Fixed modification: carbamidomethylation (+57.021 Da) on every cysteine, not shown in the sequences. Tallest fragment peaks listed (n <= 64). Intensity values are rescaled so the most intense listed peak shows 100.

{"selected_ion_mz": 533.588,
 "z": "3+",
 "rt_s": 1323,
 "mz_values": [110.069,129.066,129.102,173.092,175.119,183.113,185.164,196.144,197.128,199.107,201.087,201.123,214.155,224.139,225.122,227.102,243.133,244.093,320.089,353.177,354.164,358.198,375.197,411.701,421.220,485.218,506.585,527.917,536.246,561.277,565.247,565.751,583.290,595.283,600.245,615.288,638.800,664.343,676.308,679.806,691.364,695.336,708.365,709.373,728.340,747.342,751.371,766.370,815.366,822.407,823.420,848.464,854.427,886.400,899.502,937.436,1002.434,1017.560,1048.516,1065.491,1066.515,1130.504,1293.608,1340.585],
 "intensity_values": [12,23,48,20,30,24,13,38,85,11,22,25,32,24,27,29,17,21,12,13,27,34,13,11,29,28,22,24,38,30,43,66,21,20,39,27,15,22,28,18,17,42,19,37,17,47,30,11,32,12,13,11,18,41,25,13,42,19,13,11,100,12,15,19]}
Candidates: {"QLEVGADASKDYM(+15.99)R": "99%"}
Matched intensity: 38% | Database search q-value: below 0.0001 | Source protein: Trehalose-6-phosphate phosphatase (SMACR_07606, A0A8S9A197) | Species: Sordaria macrospora | Observed mass: 1597.742 Da
Ions assigned:
* 565.25 = y10^2
* 695.34 = b7-H2O
* 886.40 = y7
* 600.25 = y4
* 536.25 = y4-CH4SO
* 815.37 = y6
* 214.16 = a2
* 175.12 = y1
* 751.37 = y6-CH4SO
* 421.22 = y3-CH4SO
* 485.22 = y3
* 354.16 = b3-NH3
* 225.12 = b2-NH3
* 527.92 = precursor-NH3^3
* 224.14 = b2-H2O
* 664.34 = y5-CH4SO
* 244.09 = internal GAD
* 1340.59 = y12-NH3
* 728.34 = y5
* 1293.61 = y12-CH4SO
* 353.18 = b3-H2O
* 937.44 = y8-CH4SO
* 822.41 = y7-CH4SO
* 766.37 = b8-H2O
* 1065.49 = y10-CH4SO

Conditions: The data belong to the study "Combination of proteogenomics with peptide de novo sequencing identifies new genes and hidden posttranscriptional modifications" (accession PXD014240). Sample from Sordaria macrospora. The sample: strain: R19027 (wild type); genotype: wild type; genome: PRJNA391581; material: mycelium; time: 7 days; medium: BMM liquid medium; method: trypsin digestion, pH 8. Proteolysis: trypsin.